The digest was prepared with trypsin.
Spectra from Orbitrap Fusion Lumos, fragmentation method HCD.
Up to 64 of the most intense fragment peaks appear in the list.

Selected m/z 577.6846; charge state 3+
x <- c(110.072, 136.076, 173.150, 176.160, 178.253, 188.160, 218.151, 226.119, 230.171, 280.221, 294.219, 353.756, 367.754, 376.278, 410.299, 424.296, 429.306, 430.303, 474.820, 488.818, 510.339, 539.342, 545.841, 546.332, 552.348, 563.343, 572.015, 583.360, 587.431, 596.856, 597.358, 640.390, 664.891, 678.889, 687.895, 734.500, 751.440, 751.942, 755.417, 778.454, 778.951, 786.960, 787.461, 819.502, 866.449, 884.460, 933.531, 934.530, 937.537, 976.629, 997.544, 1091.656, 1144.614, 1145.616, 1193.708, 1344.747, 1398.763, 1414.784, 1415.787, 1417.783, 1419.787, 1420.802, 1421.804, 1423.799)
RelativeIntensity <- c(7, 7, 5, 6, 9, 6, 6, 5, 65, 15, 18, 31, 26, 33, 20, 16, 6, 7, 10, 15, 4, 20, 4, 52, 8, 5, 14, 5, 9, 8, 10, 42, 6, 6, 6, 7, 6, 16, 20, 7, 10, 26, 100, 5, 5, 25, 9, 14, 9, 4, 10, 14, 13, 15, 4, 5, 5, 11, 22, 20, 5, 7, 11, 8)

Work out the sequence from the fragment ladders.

The neutral mass is 1730.032 Da for the 3+ precursor at m/z 577.6846.

Start at 19.018 (water plus a proton) and follow the y series from the C-terminus:
y1 376.278: +357.260 = K(+229.16)
y2 539.342: +163.064 = Y
y3 640.390: +101.048 = T
y4 755.417: +115.027 = D
y5 884.460: +129.043 = E
y6 997.544: +113.084 = L/I
y7 1144.614: +147.070 = F
From the last y ion to the intact peptide (MH+): 586.43 = K(+229.16) with the terminal +229.16

Here is the b series, read from the N-terminus and starting from a proton (1.007):
b1 587.431: +586.424 = K(+229.16) with the terminal +229.16
b2 734.500: +147.069 = F
b4 976.629: +242.129 = a gap that could be E + L/I
b5 1091.656: +115.027 = D
Going from the last b ion to the whole peptide (MH+ minus water): 621.37 = a gap of unknown composition

(tmt)-K(tmt)FIEDTYK(tmt) is the matched peptide, and its calculated mass is 1730.022 Da. Caveat: nothing in these steps tells L from I.

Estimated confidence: high, 99%
Peak identities: 136.08 [imm. Y], 230.17 [cleaved tag], 294.22 [b1 2+], 367.75 [b2 2+], 376.28 [y1], 424.30 [b3 2+], 488.82 [b4 2+], 539.34 [y2], 546.33 [b5 2+], 587.43 [b1], 596.86 [b6 2+], 597.36 [b6 2+ iso1], 640.39 [y3], 734.50 [b2], 755.42 [y4], 866.45 [y5-H2O], 884.46 [y5], 976.63 [b4], 997.54 [y6], 1091.66 [b5], 1144.61 [y7], 1145.62 [y7 iso1]